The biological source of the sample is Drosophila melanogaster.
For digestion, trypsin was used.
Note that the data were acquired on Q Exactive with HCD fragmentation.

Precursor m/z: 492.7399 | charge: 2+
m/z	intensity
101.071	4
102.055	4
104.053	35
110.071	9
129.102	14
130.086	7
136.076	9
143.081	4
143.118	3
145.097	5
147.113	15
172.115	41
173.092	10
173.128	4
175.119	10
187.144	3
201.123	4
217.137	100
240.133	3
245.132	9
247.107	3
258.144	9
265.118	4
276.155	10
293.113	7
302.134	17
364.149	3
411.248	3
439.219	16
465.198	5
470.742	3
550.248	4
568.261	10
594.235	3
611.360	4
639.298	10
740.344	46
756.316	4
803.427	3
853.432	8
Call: MITAEYEK
Probability: 0.99
Theoretical neutral mass: 983.4634 Da
From protein: Recombination repair protein 1 (Rrp1, P27864)
Location: 519-526
Measured neutral mass: 983.465 Da
Explained peaks: 147.113 y1; 276.155 y2; 439.219 y3; 568.261 y4; 639.298 y5; 740.344 y6; 853.432 y7; 245.132 b2; 129.102 y1-H2O; 130.086 y1-NH3; 258.144 y2-H2O; 550.248 y4-H2O; 217.137 a2; 145.097 internal-TA-CO; 173.092 internal-TA; 265.118 internal-EY-CO; 293.113 internal-EY; 302.134 internal-TAE; 364.149 internal-AEY; 465.198 internal-TAEY; 102.055 imm(E); 104.053 imm(M); 136.076 imm(Y)